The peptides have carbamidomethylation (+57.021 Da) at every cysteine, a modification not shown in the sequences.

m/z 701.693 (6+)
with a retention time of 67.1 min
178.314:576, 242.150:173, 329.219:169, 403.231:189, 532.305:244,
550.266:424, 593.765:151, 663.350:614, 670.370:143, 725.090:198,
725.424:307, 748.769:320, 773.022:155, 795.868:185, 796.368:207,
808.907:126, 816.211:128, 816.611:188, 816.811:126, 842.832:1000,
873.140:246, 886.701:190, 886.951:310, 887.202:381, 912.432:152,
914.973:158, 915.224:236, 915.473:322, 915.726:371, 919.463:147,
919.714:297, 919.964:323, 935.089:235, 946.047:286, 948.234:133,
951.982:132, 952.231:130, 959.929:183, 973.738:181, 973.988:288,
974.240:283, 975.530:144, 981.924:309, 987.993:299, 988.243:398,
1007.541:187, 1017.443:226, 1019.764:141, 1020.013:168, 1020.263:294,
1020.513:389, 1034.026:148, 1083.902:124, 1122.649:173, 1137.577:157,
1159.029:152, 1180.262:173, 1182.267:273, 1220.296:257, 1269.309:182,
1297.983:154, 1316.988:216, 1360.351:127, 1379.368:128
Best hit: LQGSM[+15.9949]LKPSSLVVVHPLAKPGADPCLYQNGGCEHICKK (prob. 90%)
Modified residues: oxidation on M5 | Chemical formula: C182H298N52O54S4 | Explained intensity: 29% | Bond coverage: 12 of 37 | Source protein: Pro-epidermal growth factor (EGF, P01133) | Residues: 721-758 | Residues the ladder does not order: L1-Q2, G3-S4, K7-S9, S10-L17, K19-G21, D23-C25, L26-Q28, N29-H34, I35-K38
Explained peaks:
m/z 663.350: c6
m/z 550.266: c5
m/z 748.769: c22^3+
m/z 981.924: z16^2+
m/z 725.424: c21^3+ M+1
m/z 946.047: c18^2+
m/z 532.305: z4
m/z 1017.443: z17^2+
m/z 796.368: z21^3+
m/z 725.090: c21^3+
m/z 403.231: c4
m/z 1007.541: c28^3+
m/z 795.868: z13^2+
m/z 1122.649: c22^2+
m/z 242.150: b2
m/z 593.765: z10^2+
m/z 975.530: c9
m/z 670.370: b13-NH3^2+

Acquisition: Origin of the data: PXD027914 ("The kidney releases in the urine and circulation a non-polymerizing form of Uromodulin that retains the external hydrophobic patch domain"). The sample was taken from Homo sapiens. Sample details: method: Orbitrap Fusion Lumos, trypsin digest, EThcD. Digestion: trypsin. Ion dissociation was performed by EThcD.